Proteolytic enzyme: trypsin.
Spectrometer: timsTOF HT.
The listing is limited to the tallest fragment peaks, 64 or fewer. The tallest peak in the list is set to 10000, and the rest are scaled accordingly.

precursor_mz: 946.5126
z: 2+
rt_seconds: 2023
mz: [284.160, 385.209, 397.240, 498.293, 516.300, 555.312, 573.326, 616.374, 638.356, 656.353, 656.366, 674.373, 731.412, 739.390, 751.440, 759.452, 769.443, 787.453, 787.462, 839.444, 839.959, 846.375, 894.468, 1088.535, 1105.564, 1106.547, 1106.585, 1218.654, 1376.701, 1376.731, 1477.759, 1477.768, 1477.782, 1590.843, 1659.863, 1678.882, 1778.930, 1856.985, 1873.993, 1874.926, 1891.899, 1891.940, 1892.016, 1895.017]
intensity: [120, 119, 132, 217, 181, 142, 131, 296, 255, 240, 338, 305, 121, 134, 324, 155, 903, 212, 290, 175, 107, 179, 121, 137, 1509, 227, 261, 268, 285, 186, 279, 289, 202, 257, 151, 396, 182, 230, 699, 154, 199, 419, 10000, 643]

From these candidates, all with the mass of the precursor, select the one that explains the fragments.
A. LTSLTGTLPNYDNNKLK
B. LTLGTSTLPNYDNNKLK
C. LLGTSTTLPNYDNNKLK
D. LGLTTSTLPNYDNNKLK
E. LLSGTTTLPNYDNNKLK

Pick A, LTSLTGTLPNYDNNKLK. Compare the matched b and y ions: 15 for A, 10 for B, 9 for C, 9 for D and 9 for E.

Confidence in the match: 0.99
Fragment ions: 616.374 [y5]; 731.412 [y6]; 894.468 [y7]; 1105.564 [y9]; 1218.654 [y10]; 1376.731 [y12]; 1477.768 [y13]; 739.390 [y13^2+]; 1590.843 [y14]; 839.444 [y15^2+]; 1778.930 [y16]; 516.300 [b5]; 573.326 [b6]; 674.373 [b7]; 787.453 [b8]; 1088.535 [y9-17]; 1659.863 [y15-18]; 284.160 [b3-18]; 397.240 [b4-18]; 498.293 [b5-18]; 555.312 [b6-18]; 656.366 [b7-18]; 769.443 [b8-18]; 1892.016 [prec]